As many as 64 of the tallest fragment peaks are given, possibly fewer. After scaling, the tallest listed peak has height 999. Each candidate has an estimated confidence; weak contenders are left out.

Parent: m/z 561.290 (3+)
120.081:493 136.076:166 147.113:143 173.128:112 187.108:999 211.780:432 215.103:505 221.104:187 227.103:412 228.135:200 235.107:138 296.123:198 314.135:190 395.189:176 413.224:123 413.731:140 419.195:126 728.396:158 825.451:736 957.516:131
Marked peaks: y1 147.113, y6 728.396, y7 825.451, y7++ 413.224, b2 215.103, a2 187.108, int(PE) 227.103, int(YA) 235.107, int(PES-H2O) 296.123, int(PES) 314.135, int(PSYA) 419.195, immonium F 120.081, immonium Y 136.076
Top candidate: DVVPESVMPSYAFLK - highly likely
Modified residues: none; Molecular formula: C78H120N16O23S; Calculated monoisotopic mass: 1680.8433 Da; Explained intensity: 76%; Cleavages seen: 4 of 14; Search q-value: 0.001; Source protein: CcoO, cytochrome c oxidase, cbb3-type, subunit II (ccoO, Q57EZ8); Precursor neutral mass: 1680.848 Da; Residues whose order the peaks leave open: D1-V2, V3-M8, S10-L14

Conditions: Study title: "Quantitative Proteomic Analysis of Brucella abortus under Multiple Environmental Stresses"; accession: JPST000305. Organism(s): Brucella abortus. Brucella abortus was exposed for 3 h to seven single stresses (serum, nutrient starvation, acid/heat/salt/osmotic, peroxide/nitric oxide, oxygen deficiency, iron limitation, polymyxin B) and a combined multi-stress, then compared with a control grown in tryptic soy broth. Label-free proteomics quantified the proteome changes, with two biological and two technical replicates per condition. Digest: trypsin. Mass spectrometer used: Q Exactive.